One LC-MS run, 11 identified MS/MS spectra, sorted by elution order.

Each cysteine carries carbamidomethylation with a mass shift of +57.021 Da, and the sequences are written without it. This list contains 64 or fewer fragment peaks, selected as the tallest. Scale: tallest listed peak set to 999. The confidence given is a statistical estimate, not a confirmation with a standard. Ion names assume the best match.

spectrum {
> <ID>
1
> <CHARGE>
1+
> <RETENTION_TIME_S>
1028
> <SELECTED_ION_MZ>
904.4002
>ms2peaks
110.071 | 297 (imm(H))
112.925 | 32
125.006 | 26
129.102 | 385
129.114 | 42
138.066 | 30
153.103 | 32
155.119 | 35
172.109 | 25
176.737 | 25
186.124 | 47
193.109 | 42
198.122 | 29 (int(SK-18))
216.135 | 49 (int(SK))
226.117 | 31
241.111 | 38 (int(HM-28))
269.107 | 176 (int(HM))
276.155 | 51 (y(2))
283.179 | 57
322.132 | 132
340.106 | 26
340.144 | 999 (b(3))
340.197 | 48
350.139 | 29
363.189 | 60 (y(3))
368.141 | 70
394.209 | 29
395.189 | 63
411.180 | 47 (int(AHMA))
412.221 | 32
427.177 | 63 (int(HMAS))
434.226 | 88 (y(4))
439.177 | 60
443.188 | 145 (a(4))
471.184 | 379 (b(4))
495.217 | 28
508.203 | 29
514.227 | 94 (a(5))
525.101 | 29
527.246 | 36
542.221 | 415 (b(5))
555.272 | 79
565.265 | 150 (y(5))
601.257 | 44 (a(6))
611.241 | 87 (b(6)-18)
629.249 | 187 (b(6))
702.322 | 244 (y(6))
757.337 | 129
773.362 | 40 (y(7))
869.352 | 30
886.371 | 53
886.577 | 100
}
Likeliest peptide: MAHMASKE, probability 99%
Chemical formula: C36H61N11O12S2 | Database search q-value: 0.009 | Stretches of unproven order: K7-E8

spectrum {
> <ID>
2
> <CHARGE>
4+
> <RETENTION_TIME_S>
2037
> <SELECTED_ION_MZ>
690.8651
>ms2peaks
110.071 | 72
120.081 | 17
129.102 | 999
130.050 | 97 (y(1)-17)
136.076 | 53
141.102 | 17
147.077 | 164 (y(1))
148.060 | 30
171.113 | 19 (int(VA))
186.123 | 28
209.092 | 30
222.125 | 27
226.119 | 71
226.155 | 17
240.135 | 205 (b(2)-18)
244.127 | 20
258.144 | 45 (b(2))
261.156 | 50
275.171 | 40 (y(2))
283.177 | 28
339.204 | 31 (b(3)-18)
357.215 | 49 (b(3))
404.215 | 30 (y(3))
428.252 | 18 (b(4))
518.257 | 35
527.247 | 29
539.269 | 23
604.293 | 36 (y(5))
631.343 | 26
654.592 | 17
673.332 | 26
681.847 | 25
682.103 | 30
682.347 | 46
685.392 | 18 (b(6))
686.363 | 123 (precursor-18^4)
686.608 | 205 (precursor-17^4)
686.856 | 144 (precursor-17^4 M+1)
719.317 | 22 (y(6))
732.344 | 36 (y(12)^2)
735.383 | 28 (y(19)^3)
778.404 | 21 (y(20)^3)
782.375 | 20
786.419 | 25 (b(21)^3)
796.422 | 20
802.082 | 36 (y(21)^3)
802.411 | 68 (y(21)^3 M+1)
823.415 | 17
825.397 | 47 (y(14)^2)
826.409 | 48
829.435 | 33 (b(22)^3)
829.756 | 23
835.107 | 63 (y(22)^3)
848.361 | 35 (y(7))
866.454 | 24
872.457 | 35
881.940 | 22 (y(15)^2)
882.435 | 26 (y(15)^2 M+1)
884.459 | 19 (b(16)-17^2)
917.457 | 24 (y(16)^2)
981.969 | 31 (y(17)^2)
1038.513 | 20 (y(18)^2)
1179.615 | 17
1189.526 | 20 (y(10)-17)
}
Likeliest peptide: EKVAEKLEALSVKEETKEDAEEKQ, probability 90%
Chemical formula: C117H198N30O46 | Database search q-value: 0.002 | Stretches of unproven order: E1-K2, S11-V12, K13-K17, A20-E21

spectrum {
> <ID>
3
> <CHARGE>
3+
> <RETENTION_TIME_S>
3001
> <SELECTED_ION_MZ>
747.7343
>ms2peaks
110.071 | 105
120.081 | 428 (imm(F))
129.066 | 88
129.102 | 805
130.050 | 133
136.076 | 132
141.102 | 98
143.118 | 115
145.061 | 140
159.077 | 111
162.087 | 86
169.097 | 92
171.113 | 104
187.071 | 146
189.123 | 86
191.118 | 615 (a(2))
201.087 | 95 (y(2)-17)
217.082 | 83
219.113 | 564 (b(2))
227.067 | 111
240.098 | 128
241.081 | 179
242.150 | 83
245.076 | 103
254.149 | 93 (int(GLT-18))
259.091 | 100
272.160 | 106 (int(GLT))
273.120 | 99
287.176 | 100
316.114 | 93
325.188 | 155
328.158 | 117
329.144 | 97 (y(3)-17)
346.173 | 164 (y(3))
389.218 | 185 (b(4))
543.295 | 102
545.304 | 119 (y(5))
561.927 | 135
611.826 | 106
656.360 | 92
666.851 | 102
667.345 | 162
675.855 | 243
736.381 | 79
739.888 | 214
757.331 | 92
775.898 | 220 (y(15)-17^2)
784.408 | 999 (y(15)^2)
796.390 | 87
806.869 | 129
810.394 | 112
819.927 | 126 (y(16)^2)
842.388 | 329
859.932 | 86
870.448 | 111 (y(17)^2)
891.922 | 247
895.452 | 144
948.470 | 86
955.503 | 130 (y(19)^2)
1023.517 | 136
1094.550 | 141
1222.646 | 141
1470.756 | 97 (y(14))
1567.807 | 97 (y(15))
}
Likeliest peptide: AFLGLTAPPGSKEAEVQAKQQA, probability 90%
Chemical formula: C99H161N27O32 | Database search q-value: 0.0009 | Stretches of unproven order: A1-F2, P9-Q17, A18-K19, Q20-A22

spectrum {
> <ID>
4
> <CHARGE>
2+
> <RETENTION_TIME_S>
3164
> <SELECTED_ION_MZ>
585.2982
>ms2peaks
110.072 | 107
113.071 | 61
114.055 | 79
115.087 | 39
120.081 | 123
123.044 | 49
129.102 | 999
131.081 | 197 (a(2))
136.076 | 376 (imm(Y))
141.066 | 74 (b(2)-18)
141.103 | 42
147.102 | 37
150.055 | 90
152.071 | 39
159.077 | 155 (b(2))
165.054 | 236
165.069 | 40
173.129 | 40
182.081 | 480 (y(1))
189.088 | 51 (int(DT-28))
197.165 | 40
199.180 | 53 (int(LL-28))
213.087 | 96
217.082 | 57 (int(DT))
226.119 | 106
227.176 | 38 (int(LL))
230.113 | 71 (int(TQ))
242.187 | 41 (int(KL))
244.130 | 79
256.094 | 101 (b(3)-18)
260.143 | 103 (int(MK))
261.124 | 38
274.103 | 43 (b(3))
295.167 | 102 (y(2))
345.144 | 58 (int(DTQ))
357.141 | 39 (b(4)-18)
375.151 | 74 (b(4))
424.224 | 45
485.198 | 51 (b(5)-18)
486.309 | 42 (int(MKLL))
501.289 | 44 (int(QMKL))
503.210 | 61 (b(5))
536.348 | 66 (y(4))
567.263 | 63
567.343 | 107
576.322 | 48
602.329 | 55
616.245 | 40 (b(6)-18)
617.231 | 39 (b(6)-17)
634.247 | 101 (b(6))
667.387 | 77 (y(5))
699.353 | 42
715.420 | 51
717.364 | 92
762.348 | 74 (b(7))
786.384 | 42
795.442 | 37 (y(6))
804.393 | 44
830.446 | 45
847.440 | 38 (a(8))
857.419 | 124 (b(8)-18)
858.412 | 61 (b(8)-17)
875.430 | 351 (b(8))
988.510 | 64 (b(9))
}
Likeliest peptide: ASDTQMKLLY, probability 99%
Chemical formula: C51H84N12O17S | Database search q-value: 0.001 | Stretches of unproven order: A1-S2

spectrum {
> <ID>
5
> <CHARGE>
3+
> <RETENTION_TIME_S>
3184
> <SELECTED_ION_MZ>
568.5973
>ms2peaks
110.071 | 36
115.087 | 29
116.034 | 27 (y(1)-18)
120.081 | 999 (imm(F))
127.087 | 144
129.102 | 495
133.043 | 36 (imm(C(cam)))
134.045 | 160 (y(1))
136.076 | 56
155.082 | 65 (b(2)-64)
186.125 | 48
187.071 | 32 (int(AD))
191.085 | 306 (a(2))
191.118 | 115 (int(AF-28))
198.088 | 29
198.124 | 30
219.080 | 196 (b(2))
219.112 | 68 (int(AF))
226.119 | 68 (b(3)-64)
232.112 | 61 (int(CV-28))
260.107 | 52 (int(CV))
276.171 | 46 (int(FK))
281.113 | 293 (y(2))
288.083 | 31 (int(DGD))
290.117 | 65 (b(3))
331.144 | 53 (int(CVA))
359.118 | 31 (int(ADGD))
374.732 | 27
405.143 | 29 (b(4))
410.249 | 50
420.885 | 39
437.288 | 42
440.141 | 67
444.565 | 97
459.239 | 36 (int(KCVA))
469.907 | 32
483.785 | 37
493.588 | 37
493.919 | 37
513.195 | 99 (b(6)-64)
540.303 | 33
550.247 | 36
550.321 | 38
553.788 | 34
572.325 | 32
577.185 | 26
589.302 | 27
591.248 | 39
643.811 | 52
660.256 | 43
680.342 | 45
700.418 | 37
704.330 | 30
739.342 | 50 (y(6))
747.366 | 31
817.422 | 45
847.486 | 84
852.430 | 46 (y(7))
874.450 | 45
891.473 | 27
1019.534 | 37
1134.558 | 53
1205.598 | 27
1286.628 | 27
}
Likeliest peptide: M[+15.9949]AADGDFKIKCVAFD, probability 99%
Chemical formula: C74H114N18O24S2 | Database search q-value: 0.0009 | Stretches of unproven order: M1-A2, G5-K8, K10-A13

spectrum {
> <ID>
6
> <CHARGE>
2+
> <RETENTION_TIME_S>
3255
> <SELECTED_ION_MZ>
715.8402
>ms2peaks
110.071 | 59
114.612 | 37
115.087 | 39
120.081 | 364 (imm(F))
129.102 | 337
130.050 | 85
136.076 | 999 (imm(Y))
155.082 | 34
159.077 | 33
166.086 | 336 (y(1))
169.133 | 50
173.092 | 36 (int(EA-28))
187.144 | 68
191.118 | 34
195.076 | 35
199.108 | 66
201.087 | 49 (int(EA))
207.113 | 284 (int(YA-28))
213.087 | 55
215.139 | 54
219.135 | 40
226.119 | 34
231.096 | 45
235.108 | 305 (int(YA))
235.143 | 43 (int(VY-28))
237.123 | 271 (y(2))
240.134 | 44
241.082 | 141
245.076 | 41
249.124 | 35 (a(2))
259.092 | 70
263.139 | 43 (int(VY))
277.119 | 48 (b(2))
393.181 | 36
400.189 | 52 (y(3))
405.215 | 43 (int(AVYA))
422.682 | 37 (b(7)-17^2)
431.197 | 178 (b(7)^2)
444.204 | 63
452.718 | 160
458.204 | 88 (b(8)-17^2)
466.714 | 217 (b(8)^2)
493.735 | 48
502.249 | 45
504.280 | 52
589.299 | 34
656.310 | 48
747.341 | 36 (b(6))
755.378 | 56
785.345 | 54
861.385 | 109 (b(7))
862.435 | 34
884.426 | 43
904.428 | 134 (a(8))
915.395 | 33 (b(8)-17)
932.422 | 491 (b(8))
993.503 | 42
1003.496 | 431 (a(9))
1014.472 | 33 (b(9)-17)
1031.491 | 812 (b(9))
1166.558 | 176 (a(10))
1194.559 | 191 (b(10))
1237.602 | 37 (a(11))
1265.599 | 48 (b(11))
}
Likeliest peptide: FEARENNAVYAF, probability 99%
Chemical formula: C65H91N17O20 | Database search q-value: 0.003 | Stretches of unproven order: F1-E2, A3-N6

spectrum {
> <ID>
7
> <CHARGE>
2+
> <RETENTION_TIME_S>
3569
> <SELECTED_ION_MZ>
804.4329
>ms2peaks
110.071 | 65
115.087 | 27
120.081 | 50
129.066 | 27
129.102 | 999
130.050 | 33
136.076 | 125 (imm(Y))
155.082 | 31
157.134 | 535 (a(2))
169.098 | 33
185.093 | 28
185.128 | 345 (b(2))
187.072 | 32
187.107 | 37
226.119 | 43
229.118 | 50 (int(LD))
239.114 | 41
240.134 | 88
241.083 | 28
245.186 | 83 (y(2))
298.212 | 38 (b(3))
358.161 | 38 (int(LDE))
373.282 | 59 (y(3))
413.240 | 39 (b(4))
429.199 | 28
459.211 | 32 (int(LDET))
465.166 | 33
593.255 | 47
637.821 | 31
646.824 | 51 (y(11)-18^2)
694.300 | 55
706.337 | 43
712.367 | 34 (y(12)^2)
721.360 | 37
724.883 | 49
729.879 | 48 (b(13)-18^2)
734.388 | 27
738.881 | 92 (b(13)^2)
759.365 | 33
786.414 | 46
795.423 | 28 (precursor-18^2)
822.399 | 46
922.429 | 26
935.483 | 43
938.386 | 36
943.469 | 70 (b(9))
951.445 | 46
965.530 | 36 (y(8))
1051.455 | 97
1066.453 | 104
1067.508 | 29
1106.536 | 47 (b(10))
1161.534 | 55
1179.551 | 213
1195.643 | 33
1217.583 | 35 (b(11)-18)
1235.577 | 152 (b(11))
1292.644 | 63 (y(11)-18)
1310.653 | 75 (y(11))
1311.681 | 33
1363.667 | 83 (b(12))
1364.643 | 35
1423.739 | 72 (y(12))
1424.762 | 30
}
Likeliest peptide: AILDETKGDYEKIL, probability 99%
Chemical formula: C72H118N16O25 | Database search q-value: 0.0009 | Stretches of unproven order: A1-I2, E5-T6, K7-D9

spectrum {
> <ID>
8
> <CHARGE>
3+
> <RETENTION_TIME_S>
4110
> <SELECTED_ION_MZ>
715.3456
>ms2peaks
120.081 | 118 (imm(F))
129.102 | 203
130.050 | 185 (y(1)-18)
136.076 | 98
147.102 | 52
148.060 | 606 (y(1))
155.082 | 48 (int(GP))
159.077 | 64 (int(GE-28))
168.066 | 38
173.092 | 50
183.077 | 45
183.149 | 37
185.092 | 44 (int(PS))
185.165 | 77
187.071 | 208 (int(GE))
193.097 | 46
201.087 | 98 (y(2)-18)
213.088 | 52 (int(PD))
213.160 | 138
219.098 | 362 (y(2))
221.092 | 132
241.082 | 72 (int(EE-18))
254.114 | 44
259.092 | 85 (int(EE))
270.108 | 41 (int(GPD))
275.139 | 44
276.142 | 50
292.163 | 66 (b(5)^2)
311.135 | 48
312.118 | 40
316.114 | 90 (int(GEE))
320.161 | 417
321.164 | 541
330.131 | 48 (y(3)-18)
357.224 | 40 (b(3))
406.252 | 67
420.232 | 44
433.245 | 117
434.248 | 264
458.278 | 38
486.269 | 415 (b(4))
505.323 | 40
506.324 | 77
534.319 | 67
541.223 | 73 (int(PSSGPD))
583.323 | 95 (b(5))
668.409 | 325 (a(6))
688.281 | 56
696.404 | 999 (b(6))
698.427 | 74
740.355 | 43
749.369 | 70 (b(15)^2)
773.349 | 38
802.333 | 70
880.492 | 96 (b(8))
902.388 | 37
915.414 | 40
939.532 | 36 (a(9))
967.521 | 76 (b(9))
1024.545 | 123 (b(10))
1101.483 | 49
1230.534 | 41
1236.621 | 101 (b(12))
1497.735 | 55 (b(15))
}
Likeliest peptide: RSLEPLPSSGPDFGGLGEEAE, probability 99%
Chemical formula: C92H142N24O35 | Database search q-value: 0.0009 | Stretches of unproven order: R1-L3, P7-S8, P11-D12, F13-G15, L16-E19

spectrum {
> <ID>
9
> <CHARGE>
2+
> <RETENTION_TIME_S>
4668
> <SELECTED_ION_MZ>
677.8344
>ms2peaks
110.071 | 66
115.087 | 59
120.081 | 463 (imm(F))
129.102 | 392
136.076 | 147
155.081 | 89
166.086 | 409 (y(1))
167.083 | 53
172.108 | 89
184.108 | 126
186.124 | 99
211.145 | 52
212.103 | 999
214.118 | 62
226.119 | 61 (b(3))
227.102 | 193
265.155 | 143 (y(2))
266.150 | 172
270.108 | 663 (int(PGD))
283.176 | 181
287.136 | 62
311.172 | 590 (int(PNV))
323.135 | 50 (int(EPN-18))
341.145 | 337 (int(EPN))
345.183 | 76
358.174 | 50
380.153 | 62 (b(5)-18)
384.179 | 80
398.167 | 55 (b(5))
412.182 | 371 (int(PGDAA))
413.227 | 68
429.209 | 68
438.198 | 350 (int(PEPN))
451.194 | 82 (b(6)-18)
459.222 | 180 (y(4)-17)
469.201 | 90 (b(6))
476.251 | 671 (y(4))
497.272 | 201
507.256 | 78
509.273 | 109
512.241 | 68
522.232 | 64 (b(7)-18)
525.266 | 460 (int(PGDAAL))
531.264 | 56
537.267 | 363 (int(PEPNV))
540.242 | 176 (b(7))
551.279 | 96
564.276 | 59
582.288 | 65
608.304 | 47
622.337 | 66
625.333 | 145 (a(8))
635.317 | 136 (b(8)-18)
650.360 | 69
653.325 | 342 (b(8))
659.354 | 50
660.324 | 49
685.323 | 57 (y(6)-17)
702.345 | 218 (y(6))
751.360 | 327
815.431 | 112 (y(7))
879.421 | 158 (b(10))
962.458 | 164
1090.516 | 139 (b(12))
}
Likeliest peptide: GAPGDAALPEPNVF, probability 98%
Chemical formula: C61H91N15O20 | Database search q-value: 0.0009 | Stretches of unproven order: G1-P3, G4-D5, P9-E10, P11-N12

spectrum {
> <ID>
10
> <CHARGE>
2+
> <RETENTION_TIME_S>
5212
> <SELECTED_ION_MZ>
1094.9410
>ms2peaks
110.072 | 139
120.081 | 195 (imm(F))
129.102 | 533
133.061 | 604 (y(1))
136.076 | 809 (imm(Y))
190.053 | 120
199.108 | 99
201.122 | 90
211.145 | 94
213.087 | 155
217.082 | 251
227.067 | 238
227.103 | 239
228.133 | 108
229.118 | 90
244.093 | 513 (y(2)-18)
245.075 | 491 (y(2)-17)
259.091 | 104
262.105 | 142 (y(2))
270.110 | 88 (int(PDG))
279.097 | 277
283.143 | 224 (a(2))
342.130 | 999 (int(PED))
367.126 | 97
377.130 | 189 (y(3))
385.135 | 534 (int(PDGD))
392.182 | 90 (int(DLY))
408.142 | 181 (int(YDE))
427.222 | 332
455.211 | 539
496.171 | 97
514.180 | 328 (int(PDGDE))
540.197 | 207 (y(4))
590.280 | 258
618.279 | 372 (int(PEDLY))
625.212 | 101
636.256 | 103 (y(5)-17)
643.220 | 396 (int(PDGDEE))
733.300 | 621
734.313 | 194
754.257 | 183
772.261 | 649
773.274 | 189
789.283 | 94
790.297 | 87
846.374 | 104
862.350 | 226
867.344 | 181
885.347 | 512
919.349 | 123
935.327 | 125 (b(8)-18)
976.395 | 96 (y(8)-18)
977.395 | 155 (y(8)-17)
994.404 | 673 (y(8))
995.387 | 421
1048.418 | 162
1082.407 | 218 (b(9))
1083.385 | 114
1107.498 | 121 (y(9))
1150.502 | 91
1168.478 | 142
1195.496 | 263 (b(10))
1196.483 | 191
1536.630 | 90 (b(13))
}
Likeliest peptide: YFPDGDEEELPEDLYDEN, probability 90%
Chemical formula: C96H129N19O40 | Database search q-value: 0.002 | Stretches of unproven order: Y1-E9, P11-D13

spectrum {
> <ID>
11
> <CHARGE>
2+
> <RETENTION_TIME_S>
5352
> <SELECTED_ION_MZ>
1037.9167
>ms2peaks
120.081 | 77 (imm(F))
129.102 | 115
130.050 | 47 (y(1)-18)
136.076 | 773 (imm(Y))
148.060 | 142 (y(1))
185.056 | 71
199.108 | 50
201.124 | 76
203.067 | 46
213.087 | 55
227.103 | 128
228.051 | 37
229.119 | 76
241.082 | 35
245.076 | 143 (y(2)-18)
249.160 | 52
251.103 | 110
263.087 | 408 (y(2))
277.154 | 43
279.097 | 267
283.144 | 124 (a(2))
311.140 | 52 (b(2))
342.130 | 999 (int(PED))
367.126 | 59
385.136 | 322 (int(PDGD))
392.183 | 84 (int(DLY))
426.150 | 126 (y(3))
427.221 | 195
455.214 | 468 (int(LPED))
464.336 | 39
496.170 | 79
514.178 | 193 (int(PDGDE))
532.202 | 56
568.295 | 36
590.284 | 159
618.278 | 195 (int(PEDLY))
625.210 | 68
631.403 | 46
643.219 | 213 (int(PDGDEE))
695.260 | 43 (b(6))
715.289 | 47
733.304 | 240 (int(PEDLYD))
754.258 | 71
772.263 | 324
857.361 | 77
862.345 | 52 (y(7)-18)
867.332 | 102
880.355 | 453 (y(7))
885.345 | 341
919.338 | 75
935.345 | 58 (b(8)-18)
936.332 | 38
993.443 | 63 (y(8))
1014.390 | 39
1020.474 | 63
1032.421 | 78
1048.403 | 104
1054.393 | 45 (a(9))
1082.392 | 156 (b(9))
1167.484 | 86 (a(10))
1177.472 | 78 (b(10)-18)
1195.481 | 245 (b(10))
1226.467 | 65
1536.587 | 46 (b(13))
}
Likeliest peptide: YFPDGDEEELPEDLYDE, probability 99%
Chemical formula: C92H123N17O38 | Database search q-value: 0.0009 | Stretches of unproven order: Y1-F2, P3-D6, P11-D13

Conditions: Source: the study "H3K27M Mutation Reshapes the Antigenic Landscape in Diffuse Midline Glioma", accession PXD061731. The sample was sourced from Homo sapiens. Cell pellets lysed in CHAPS buffer; HLA-I complexes immunoprecipitated with W6/32 on magnetic protein A beads; acid elution, C18 cleanup, stepwise acetonitrile fractions pooled into three pools; nanoLC C18 90-min gradient, Orbitrap Exploris 480 DDA, HCD. Sample conditions: strain: BT245; material: cells; genotype: H3K27M knockout (mutant H3F3A allele disrupted); health: diffuse midline glioma, H3K27-altered; treatment: untreated; medium: tumour stem medium; extract: HLA class I immunoprecipitation (W6/32). The analysis was done without digesting the sample with a protease. Instrument: Orbitrap Exploris 480, HCD.